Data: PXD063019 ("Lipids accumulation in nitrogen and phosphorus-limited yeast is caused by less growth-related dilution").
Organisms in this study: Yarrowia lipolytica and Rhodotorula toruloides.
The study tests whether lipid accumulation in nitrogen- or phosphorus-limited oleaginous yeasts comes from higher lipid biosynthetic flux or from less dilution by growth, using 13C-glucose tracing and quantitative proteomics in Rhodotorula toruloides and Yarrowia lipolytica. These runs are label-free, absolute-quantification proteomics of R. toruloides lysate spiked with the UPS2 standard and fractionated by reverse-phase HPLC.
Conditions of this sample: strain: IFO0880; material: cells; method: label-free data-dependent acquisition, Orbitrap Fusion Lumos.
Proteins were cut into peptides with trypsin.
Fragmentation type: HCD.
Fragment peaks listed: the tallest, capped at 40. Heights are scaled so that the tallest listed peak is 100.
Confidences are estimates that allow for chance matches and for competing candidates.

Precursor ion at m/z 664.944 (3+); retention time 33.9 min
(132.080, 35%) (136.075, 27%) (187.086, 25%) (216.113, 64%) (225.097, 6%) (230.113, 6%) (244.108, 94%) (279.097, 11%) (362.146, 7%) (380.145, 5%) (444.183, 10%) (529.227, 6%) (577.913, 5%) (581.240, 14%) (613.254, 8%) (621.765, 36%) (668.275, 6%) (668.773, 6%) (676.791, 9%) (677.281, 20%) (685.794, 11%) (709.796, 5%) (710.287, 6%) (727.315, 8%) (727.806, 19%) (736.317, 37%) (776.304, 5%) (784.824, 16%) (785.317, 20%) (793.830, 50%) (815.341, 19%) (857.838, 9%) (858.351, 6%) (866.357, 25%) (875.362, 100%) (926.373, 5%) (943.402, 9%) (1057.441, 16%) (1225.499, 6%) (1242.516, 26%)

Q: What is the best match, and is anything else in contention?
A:
1. GWYDTQGQNQSFHSHSN [confident, 99%]

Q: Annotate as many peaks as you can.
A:
136.075,Y immonium
216.113,a2
225.097,internal HS
230.113,internal TQ
244.108,b2
279.097,internal YD
380.145,internal YDT
444.183,y4
529.227,y9²⁺
581.240,y5
613.254,y11-NH3²⁺
621.765,y11²⁺
676.791,y12-H2O²⁺
677.281,y12-NH3²⁺
685.794,y12²⁺
727.315,y13-H2O²⁺
727.806,y13-NH3²⁺
736.317,y13²⁺
784.824,y14-H2O²⁺
785.317,y14-NH3²⁺
793.830,y14²⁺
815.341,y7
866.357,y15-H2O²⁺
875.362,y15²⁺
926.373,y8-NH3
943.402,y8
1057.441,y9
1225.499,y11-NH3
1242.516,y11

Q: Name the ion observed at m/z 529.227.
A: The peak at m/z 529.227 comes from y9²⁺, that is, the last 9 residues (NQSFHSHSN), charge 2+.

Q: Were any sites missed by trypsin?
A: No.

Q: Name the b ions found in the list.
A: b2.